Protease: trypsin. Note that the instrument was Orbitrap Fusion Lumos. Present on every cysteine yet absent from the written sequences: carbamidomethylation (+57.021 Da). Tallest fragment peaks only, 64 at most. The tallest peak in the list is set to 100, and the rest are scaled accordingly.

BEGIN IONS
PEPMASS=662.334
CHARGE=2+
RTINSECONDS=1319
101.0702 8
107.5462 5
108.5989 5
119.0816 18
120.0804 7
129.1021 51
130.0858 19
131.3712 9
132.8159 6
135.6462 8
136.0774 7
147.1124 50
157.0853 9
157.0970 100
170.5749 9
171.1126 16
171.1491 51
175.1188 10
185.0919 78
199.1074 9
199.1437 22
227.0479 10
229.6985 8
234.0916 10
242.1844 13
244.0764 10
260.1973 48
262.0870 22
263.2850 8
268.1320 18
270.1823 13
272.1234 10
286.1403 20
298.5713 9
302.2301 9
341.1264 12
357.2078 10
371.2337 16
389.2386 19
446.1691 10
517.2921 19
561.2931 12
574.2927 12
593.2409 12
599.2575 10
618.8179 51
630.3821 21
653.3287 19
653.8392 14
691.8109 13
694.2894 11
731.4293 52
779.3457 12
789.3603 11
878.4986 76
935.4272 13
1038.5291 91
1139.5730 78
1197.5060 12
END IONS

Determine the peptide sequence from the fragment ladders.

A neutral mass of 1322.653 Da follows from the precursor at m/z 662.334 with charge 2+.

Stepping through the y ions from the C-terminus, beginning from water plus a proton (19.018):
y1 147.1124: +128.0946 = K
y2 260.1973: +113.0849 = L/I
y3 389.2386: +129.0413 = E
y4 517.2921: +128.0535 = Q
y5 630.3821: +113.0900 = L/I
y6 731.4293: +101.0472 = T
y7 878.4986: +147.0693 = F
y8 1038.5291: +160.0305 = C(+57.02)
y9 1139.5730: +101.0439 = T
End of the y ladder to MH+: 184.09 = possibly P + S

The b-ion series, read from the N-terminus, with a start of 1.007 (one proton):
b2 185.0919: +184.0846 = possibly P + S
b3 286.1403: +101.0484 = T
b4 446.1691: +160.0288 = C(+57.02)
b5 593.2409: +147.0718 = F
b6 694.2894: +101.0485 = T
b8 935.4272: +241.1378 = possibly L/I + Q
MH+ minus water minus the last b ion: 370.22 = an unassigned stretch

That gives <184.0846>TCFTLQELK; these steps do not settle the rest. Read L as L or I.

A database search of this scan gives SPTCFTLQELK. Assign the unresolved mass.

Gap 184.0846 -> SP (184.085)
The peptide's calculated mass is 1322.654 Da.

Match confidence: 0.99
Peaks accounted for: 147.1124 (y(1) +K) | 260.1973 (y(2) +L) | 389.2386 (y(3) +E) | 517.2921 (y(4) +Q) | 630.3821 (y(5) +L) | 731.4293 (y(6) +T) | 878.4986 (y(7) +F) | 1038.5291 (y(8) +C) | 1139.5730 (y(9) +T) | 618.8179 (y(10)^2+ +P) | 185.0919 (b(2) +SP) | 286.1403 (b(3) +T) | 446.1691 (b(4) +C) | 593.2409 (b(5) +F) | 694.2894 (b(6) +T) | 935.4272 (b(8) +LQ) | 129.1021 (y(1)-H2O) | 130.0858 (y(1)-NH3) | 242.1844 (y(2)-H2O) | 371.2337 (y(3)-H2O) | 357.2078 (y(6)-H2O^2+) | 561.2931 (y(9)-H2O^2+) | 268.1320 (b(3)-H2O) | 789.3603 (b(7)-H2O) | 157.0970 (a(2)) | 653.3287 (parent-H2O^2+) | 171.1126 (int. PT-CO) | 199.1074 (int. PT) | 234.0916 (int. TC-CO) | 244.0764 (int. TC-H2O) | 262.0870 (int. TC) | 101.0702 (Q immonium) | 120.0804 (F immonium)